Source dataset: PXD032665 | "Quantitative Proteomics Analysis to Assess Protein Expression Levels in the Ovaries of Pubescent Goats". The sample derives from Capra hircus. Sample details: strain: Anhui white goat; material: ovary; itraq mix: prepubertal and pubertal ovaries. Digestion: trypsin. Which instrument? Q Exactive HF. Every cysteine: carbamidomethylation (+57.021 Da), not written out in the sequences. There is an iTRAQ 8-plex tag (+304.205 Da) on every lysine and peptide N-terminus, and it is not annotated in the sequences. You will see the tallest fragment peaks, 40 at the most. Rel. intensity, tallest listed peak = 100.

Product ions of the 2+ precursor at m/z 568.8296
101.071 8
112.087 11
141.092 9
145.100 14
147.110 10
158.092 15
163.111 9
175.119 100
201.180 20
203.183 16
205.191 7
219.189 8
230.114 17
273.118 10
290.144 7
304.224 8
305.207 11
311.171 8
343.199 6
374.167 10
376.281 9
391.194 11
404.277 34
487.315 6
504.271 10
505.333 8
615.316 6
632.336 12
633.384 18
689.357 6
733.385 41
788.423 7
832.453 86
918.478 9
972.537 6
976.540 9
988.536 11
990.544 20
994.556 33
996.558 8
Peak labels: 101.071: immonium Q, 112.087: immonium R-NH3, 158.092: y1-NH3, 175.119: y1, 230.114: int TQ, 273.118: y2-NH3, 290.144: y2, 343.199: int TQL, 374.167: y3-NH3, 376.281: a1, 391.194: y3, 404.277: b1, 487.315: b2-H2O, 504.271: y4, 505.333: b2, 615.316: y5-NH3, 632.336: y5, 633.384: b3, 733.385: y6
Ranked matches:
* VTQLTDR (firm)
Mods: only the fixed ones; Formula: C41[13C]7H85N14[15N]O16; Monoisotopic mass: 1135.6504 Da; Bonds covered: 6 of 6; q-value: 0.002; From protein: Desmoplakin (DSP, A0A452EHR7); Species: Capra hircus; Observed mass: 1135.645 Da